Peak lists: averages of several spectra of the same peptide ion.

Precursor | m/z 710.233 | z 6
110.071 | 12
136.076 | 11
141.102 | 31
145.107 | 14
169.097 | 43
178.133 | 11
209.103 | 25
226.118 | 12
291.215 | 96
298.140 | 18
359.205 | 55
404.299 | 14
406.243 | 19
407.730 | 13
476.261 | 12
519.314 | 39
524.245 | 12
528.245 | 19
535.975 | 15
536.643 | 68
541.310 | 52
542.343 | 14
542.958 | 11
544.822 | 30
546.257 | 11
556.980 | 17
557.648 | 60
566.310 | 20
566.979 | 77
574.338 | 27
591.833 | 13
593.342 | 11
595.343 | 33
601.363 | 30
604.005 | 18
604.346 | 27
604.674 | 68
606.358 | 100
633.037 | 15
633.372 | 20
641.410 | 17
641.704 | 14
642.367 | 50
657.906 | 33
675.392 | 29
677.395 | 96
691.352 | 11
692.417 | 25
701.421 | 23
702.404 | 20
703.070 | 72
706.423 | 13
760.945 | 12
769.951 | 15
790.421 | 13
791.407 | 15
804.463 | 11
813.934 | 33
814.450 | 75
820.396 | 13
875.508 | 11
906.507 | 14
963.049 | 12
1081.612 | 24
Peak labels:
291.215 → y1
406.243 → y2
606.358 → y4
677.395 → y5
814.450 → y6
407.730 → y6²⁺
1081.612 → y9
541.310 → y9²⁺
591.833 → y10²⁺
813.934 → y14²⁺
542.958 → y14³⁺
359.205 → b2
544.822 → b7²⁺
601.363 → b8²⁺
657.906 → b9²⁺
701.421 → b10²⁺
769.951 → b11²⁺
566.979 → b12³⁺
906.507 → b13²⁺
604.674 → b13³⁺
963.049 → b14²⁺
642.367 → b14³⁺
675.392 → b15³⁺
692.417 → b10-H2O²⁺
760.945 → b11-H2O²⁺
141.102 → PA-CO internal
169.097 → PA internal
209.103 → AH internal
298.140 → PAE internal
476.261 → PAVHA internal
546.257 → PAEFT internal
110.071 → imm(H)
145.107 → intact tag
Sequence: [iTRAQ4plex]-VDPVNFK[iTRAQ4plex]LLSHC[Carbamidomethyl]LLVTLAAHLPAEFTPAVHASLDK[iTRAQ4plex], probability 99%
PTMs: an iTRAQ 4-plex tag on the N-terminus, an iTRAQ 4-plex tag on K7, carbamidomethylation on C12 and an iTRAQ 4-plex tag on K35
Backbone bonds with an ion: 18 of 34

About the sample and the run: Organism of origin: Plasmodium falciparum. Ions fragmented via HCD.